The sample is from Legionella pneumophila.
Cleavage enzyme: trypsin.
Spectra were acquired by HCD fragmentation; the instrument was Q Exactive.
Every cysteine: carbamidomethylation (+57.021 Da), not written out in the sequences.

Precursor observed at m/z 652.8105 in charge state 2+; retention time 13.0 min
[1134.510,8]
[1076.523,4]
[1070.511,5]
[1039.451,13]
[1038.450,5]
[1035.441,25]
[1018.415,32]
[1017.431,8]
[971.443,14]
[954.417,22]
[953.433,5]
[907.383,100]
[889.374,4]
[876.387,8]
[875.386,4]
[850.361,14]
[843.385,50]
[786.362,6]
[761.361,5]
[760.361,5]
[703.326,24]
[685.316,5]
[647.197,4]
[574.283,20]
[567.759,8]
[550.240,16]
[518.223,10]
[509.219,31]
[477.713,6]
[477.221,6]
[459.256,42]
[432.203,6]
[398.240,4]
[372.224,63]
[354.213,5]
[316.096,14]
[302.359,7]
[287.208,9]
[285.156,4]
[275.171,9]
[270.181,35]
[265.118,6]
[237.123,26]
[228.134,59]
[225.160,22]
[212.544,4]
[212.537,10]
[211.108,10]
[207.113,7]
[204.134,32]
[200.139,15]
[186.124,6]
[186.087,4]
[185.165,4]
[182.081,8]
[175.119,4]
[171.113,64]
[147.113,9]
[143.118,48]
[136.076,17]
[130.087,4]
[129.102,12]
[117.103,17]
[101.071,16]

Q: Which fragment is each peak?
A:
147.113  y1
204.134  y2
275.171  y3
372.224  y4
459.256  y5
574.283  y6
703.326  y7
850.361  y8
907.383  y9
1035.441  y10
518.223  y10++
1134.510  y11
567.759  y11++
171.113  b2
270.181  b3
398.240  b4
129.102  y1-H2O
130.087  y1-NH3
186.124  y2-H2O
354.213  y4-H2O
685.316  y7-H2O
786.362  y8-CH4SO
843.385  y9-CH4SO
889.374  y9-H2O
971.443  y10-CH4SO
1017.431  y10-H2O
1018.415  y10-NH3
509.219  y10-H2O++
1070.511  y11-CH4SO
143.118  a2
186.087  internal-QG
200.139  internal-VQ-CO
228.134  internal-VQ
285.156  internal-VQG
101.071  immonium Q

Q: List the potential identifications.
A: GLVQGM[Oxidation]EDSPAGK - 0.99

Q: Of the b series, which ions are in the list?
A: b2, b3 and b4.

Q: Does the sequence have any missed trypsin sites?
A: Zero missed sites.